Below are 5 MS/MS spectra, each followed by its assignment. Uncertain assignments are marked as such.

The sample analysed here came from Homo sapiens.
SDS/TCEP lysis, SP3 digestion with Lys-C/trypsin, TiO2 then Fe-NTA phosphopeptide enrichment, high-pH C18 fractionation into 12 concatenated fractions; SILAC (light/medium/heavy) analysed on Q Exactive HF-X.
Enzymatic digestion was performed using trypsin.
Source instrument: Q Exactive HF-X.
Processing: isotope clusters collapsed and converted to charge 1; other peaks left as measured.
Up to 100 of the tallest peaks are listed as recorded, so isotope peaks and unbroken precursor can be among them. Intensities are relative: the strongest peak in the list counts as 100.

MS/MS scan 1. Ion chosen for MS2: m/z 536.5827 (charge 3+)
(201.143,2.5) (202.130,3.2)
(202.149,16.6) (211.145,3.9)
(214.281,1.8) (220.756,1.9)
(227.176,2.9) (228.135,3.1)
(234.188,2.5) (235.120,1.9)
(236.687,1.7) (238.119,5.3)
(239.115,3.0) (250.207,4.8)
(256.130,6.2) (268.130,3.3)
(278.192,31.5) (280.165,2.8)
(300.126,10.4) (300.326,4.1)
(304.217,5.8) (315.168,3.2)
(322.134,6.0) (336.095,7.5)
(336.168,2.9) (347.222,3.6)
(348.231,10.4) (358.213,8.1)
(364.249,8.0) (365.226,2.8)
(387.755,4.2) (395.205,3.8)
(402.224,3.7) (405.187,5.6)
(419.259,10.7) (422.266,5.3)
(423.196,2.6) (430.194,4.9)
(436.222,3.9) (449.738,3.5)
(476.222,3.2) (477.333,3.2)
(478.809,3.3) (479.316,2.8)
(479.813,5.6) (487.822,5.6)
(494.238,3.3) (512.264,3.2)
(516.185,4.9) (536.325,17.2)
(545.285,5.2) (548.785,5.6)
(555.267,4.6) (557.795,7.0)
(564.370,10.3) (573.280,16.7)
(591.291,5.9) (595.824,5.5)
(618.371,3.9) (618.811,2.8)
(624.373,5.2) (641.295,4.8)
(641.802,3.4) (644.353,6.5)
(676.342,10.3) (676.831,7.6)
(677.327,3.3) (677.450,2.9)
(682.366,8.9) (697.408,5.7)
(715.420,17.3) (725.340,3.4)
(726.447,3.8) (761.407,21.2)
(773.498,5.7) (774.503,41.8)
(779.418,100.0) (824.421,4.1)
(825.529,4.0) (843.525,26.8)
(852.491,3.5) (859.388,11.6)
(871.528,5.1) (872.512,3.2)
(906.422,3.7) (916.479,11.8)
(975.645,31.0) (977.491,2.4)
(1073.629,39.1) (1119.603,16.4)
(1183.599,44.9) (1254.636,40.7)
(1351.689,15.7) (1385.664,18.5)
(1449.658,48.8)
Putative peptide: SAPAS(ph)PTHPGLM(ox)SPR(+6) (prob. 0.85) / SAPASPT(ph)HPGLM(ox)SPR(+6) (prob. 0.10)
Molecular formula: C58[13C]6H105N20O24PS | Monoisotopic mass: 1606.7270 Da | Precursor error: -0.5 ppm | Backbone bonds with an ion: 10 of 14
Peak labels (top candidate): a3 at 228.135, internal HP at 235.120, b3-H2O at 238.119, internal TH at 239.115, b3 at 256.130, y2 at 278.192, internal PAS(ph) at 336.095, internal PTH at 336.168, y3 at 365.226, y8-H2O++ at 449.738, y4 at 512.264, y10-H2O++ at 548.785, y10++ at 557.795, b12-H3PO4++ at 573.280, y6-CH4SO at 618.371, y11++ at 641.295, y11++ iso1 at 641.802, y13-H3PO4++ at 676.342, y6 at 682.366, y7-CH4SO at 715.420, y13++ at 725.340, y7-H2O at 761.407, y7 at 779.418, y8 at 916.479, y11-H3PO4 at 1183.599, y12-H3PO4 at 1254.636, y13-H3PO4 at 1351.689, y13-CH4SO at 1385.664, y13 at 1449.658

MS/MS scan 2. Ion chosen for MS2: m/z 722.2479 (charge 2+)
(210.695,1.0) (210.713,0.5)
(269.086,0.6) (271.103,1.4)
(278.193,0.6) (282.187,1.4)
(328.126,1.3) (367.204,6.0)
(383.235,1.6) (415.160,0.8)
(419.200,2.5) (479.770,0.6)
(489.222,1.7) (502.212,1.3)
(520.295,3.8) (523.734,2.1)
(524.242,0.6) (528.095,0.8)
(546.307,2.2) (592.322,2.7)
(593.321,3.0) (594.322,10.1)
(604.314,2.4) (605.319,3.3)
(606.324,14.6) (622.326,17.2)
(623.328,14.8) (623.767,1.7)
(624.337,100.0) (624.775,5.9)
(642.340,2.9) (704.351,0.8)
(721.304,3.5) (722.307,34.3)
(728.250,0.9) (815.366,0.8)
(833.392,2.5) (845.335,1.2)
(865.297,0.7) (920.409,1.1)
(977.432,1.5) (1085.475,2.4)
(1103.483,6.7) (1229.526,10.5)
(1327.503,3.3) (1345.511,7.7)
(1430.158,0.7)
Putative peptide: S(ph)GGSGSES(ph)DHTTR(+6) (prob. 0.30) / SGGS(ph)GSES(ph)DHTTR(+6) (prob. 0.25) / S(ph)GGSGS(ph)ESDHTTR(+6) (prob. 0.15) / SGGS(ph)GS(ph)ESDHTTR(+6) (prob. 0.10) / something unlisted (prob. 0.20)
Peak labels (top candidate): b4-H3PO4 at 271.103, y2 at 282.187, b5-H3PO4 at 328.126, y3 at 383.235, b6-H3PO4 at 415.160, y9-H3PO4++ at 489.222, y4 at 520.295, y6-H3PO4 at 704.351, y7-H3PO4 at 833.392, y8-H3PO4 at 920.409, y9-H3PO4 at 977.432

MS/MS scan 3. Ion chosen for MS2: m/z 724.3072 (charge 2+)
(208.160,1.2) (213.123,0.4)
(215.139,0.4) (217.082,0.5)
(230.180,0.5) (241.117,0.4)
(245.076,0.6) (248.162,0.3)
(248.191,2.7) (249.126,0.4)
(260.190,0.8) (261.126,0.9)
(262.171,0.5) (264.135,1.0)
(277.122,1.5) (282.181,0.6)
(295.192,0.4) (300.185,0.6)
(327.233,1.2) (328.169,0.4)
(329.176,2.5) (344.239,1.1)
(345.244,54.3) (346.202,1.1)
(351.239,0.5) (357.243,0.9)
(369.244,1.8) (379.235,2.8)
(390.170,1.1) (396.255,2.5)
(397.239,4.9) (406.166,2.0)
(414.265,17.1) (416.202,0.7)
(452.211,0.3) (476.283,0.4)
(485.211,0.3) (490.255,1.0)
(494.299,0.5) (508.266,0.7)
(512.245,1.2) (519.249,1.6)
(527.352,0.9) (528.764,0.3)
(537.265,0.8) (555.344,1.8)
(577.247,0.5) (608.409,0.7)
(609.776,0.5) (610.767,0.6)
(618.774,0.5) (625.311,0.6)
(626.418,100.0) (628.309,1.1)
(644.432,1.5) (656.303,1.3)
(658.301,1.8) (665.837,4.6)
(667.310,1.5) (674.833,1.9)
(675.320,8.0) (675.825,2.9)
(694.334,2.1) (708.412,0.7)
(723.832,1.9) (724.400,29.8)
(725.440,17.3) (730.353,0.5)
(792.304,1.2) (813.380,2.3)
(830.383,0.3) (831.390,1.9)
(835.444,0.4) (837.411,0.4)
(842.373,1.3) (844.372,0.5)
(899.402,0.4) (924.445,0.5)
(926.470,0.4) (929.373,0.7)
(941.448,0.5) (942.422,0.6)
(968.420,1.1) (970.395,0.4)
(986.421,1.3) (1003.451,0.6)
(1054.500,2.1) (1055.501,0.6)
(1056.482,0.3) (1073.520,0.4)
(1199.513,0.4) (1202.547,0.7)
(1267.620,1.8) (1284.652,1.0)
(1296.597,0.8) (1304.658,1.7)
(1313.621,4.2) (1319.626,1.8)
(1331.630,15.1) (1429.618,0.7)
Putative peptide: K(+4)LGGS(ph)GGSNGSSS(ph)GK(+4) (prob. 0.20) / K(+4)LGGS(ph)GGSNGSS(ph)SGK(+4) (prob. 0.15) / K(+4)LGGS(ph)GGSNGS(ph)SSGK(+4) (prob. 0.10) / something unlisted (prob. 0.55)
Peak labels (top candidate): y2 at 208.160, b11-NH3++ at 485.211, y6-H3PO4 at 508.266, precursor-H3PO4++ at 675.320, precursor-H3PO4++ iso1 at 675.825, b9 at 842.373, b10 at 899.402, b11-H2O at 968.420, b11 at 986.421, b14-H3PO4 at 1199.513

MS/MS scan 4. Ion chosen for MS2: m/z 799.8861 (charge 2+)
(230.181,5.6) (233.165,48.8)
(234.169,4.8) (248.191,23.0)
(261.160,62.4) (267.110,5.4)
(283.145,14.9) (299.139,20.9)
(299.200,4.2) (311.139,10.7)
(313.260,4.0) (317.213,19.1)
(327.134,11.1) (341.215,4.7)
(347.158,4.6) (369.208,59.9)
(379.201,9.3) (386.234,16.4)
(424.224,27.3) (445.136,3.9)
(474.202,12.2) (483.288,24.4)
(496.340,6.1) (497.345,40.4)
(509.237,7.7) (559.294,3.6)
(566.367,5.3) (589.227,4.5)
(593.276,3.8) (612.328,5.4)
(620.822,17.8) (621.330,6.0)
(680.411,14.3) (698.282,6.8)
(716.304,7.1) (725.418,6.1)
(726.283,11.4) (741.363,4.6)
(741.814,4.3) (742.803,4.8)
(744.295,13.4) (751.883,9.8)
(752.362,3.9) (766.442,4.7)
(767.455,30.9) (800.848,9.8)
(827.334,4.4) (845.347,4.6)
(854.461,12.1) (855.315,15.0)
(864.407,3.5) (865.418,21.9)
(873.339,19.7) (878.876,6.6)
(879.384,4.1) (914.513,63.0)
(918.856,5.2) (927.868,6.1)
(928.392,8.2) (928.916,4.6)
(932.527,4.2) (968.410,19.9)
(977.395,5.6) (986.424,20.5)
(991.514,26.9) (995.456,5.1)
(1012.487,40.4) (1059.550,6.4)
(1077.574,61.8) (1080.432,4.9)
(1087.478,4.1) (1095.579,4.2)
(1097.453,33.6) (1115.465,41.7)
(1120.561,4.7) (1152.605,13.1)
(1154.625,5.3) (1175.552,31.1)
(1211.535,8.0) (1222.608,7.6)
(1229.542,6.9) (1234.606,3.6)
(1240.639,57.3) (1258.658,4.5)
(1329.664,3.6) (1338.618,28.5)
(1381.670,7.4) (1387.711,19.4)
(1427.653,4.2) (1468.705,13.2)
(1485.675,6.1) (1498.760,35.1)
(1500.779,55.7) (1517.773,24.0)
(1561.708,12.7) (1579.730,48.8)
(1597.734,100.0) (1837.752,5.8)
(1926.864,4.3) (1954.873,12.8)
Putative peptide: IFYYFSNS(ph)PSK(+4)R(+6) (prob. 0.99)
Molecular formula: C66[13C]6H98[2H]4N17O22P | Monoisotopic mass: 1597.7575 Da | Precursor error: +0.1 ppm | Backbone bonds with an ion: 7 of 11
Peak labels: a2 at 233.165, a2 iso1 at 234.169, b2 at 261.160, internal PSK(+4)-H2O at 299.200, y2 at 313.260, internal PSK(+4) at 317.213, b3 at 424.224, internal FYY at 474.202, y4 at 497.345, y5-H3PO4 at 566.367, y10-H3PO4++ at 620.822, y10-H3PO4++ iso1 at 621.330, y6-H3PO4 at 680.411, y7 at 865.418, y8-H3PO4 at 914.513, y8-NH3 at 995.456, y8 at 1012.487, y9-H3PO4 at 1077.574, y9 at 1175.552, y10-H3PO4 at 1240.639, y10 at 1338.618, y11-H3PO4 at 1387.711, y11 at 1485.675

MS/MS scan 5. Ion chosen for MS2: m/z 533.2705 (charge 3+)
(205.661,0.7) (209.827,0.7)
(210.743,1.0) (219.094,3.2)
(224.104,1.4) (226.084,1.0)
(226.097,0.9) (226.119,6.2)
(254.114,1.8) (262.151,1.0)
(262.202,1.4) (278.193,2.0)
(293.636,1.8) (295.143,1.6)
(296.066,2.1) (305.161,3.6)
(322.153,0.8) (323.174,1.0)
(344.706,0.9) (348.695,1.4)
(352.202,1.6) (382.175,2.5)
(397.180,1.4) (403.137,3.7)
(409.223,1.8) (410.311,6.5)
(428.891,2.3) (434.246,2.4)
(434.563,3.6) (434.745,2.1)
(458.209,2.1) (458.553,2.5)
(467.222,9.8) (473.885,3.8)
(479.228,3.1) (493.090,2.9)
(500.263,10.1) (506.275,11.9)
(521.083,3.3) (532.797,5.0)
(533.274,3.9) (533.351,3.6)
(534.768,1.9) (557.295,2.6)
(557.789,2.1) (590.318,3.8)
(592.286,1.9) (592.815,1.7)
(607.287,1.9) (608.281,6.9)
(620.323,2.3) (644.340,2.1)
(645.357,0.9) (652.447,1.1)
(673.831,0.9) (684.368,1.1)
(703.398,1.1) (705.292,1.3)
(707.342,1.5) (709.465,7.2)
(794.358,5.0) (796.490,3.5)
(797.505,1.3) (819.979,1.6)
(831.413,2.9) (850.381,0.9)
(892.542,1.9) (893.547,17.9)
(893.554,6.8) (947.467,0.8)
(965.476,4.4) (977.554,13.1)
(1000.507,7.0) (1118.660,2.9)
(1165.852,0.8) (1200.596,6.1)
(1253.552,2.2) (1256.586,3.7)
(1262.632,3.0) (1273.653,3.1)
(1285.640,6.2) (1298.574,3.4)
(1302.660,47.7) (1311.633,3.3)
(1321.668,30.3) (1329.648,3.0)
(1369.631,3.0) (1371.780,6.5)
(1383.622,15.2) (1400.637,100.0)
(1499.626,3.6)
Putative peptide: AGS(ph)PSPQPSGELPR(+6)K(+4) (prob. 0.60) / AGSPS(ph)PQPSGELPR(+6)K(+4) (prob. 0.30)
Peak labels (top candidate): y3++ at 205.661, y4++ at 262.202, b4-H3PO4 at 295.143, b3 at 296.066, b5-H3PO4 at 382.175, y3 at 410.311, b6-H3PO4 at 479.228, precursor+++ at 533.274, b7-H3PO4 at 607.287, y5 at 652.447, y6 at 709.465, y7 at 796.490, y8 at 893.547, y10 at 1118.660, y13-H3PO4 at 1371.780